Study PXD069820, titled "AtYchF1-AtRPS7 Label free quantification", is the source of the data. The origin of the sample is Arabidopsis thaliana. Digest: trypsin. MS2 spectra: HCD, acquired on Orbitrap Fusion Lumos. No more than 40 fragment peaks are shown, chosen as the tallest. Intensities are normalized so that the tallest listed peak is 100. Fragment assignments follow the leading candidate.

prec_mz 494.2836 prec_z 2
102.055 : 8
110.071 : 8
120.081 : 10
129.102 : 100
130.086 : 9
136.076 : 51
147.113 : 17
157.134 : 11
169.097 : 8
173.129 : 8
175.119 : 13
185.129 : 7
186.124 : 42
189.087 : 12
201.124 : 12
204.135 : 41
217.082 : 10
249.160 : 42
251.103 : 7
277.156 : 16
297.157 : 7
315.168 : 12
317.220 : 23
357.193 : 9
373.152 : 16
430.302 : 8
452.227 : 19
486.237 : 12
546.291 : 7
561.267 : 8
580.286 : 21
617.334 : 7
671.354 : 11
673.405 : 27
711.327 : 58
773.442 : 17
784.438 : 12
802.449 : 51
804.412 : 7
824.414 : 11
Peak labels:
immonium E: 102.055
y1-H2O: 129.102
y1-NH3: 130.086
y1: 147.113
b2-NH3: 169.097
b2: 186.124
y2: 204.135
b3-H2O: 297.157
b3: 315.168
y3: 317.220
int. GWI: 357.193
int. EGW: 373.152
y4: 430.302
int. EGWI: 486.237
b6: 671.354
y6: 673.405
b7: 784.438
y7: 802.449
Candidates:
1. GKEGWIIGK | 0.99
Modified residues: none
Calculated monoisotopic mass: 986.5549 Da
Mass error: -2.3 ppm
Cleavages seen: 6 of 8
Precursor neutral mass: 986.553 Da